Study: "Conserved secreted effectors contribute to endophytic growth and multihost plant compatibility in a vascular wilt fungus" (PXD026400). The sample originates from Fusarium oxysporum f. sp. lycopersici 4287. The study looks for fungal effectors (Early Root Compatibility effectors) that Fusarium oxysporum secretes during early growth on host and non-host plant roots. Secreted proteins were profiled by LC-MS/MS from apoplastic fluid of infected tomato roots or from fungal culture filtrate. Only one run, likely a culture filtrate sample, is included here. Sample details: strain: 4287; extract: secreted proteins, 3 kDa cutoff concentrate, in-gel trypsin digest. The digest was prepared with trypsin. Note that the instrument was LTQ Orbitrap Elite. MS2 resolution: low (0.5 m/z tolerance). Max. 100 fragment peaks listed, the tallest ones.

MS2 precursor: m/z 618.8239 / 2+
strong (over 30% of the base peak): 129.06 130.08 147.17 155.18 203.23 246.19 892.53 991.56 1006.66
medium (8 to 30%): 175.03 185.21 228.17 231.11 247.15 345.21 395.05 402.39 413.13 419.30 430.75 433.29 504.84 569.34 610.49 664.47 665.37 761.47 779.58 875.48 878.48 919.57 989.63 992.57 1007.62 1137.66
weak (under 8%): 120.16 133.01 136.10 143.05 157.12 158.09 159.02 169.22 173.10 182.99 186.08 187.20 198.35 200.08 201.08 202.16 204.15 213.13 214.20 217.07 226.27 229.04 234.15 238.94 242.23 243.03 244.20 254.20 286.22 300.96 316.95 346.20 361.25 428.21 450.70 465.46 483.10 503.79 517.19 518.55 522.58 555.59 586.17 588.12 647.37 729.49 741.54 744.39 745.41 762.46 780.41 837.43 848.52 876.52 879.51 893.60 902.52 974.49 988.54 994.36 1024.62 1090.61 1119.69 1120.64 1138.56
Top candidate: VMNLDRFDVK [very high, 99%]
Modifications: none | Molecular formula: C54H89N15O16S | Monoisotopic mass: 1235.6332 Da | Matched intensity: 59% | Bond coverage: 9 of 9
Peak annotations:
120.16,imm F
129.06,y1-H2O
147.17,y1
203.23,a2
213.13,b2-H2O
228.17,y2-H2O
231.11,b2
246.19,y2
345.21,b3
361.25,y3
569.34,y9++
647.37,y5-NH3
664.47,y5
729.49,b6
761.47,y6-H2O
779.58,y6
780.41,y6 13C
848.52,a7
875.48,y7-NH3
876.52,b7
892.53,y7
893.60,y7 13C
974.49,b8-NH3
988.54,y8-H2O
989.63,y8-NH3
991.56,b8
992.57,b8 13C
1006.66,y8
1007.62,y8 13C
1090.61,b9
1119.69,y9-H2O
1120.64,y9-NH3
1137.66,y9
1138.56,y9 13C